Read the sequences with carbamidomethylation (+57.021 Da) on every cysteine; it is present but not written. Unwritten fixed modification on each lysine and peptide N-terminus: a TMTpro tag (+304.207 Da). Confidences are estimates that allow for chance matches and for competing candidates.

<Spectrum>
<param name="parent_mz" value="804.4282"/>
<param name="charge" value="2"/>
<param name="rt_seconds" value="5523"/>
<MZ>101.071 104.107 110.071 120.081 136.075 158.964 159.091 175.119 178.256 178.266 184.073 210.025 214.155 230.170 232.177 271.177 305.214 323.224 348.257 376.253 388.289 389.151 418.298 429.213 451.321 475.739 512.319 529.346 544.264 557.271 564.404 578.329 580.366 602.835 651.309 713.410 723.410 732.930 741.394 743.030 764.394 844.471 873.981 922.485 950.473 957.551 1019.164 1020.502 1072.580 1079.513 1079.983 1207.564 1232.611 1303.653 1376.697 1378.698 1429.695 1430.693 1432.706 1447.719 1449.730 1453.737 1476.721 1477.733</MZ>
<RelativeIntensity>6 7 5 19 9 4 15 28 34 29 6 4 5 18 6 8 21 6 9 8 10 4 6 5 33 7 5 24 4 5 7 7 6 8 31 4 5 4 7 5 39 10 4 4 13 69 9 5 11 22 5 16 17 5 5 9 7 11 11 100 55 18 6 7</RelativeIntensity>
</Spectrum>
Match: ACDLWEQILR
ID confidence: 99%
Chemical formula: C65[13C]7H115N17[15N]2O20S
Error: -2.7 ppm
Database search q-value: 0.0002
Protein's organism: Mus musculus
Peak labels:
* 175.119 = y1
* 529.346 = y4
* 844.471 = y6
* 957.551 = y7
* 1072.580 = y8
* 1232.611 = y9
* 376.253 = b1
* 651.309 = b3
* 764.394 = b4
* 950.473 = b5
* 1079.513 = b6
* 1207.564 = b7
* 271.177 = y2-NH3
* 512.319 = y4-NH3
* 348.257 = a1
* 389.151 = int CDL
* 429.213 = int LWE
* 557.271 = int LWEQ
* 101.071 = imm Q
* 159.091 = imm W
* 305.214 = intact tag

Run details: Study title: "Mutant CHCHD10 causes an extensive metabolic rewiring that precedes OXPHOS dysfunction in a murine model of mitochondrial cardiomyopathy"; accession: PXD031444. Sample species: Mus musculus. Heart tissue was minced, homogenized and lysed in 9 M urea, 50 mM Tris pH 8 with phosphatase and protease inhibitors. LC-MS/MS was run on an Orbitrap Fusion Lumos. Proteolysis: trypsin. Acquisition details: instrument Orbitrap Fusion Lumos, fragmentation HCD.